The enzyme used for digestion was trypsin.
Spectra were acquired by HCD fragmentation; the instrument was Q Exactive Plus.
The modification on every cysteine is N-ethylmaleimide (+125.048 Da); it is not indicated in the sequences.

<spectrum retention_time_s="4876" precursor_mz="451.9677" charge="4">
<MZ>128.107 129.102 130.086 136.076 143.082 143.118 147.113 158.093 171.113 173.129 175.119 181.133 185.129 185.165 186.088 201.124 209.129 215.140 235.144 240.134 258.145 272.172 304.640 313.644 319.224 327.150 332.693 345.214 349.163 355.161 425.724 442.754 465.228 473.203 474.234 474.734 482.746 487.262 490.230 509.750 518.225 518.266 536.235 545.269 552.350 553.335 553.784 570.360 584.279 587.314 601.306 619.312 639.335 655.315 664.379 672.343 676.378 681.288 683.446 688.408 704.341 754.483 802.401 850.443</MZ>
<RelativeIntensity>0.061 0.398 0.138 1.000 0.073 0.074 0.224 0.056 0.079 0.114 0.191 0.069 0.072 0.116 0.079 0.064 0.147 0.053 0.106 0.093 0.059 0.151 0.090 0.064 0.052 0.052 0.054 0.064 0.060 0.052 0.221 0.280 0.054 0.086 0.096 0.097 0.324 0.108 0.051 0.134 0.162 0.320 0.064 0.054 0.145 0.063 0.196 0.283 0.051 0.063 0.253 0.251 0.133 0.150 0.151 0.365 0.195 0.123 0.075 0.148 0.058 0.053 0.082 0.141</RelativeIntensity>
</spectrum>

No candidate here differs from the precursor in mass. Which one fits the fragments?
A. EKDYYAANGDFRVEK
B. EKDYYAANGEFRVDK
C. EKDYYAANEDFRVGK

Option B.

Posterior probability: 0.99
Labelled peaks: {"y1-H2O": 129.102, "y1-NH3": 130.086, "imm. Y": 136.076, "internal AA": 143.082, "y1": 147.113, "internal AN-CO": 158.093, "internal AN": 186.088, "b2-H2O": 240.134, "b2": 258.145, "y5++": 332.693, "b3-H2O": 355.161, "y7++": 425.724, "y8-NH3++": 474.234, "y8-NH3++ iso1": 474.734, "y8++": 482.746, "y9-NH3++": 509.750, "b4-H2O": 518.225, "y9++": 518.266, "b4": 536.235, "y10-NH3++": 545.269, "y10++": 553.784, "y5": 664.379, "b5-H2O": 681.288, "y7": 850.443}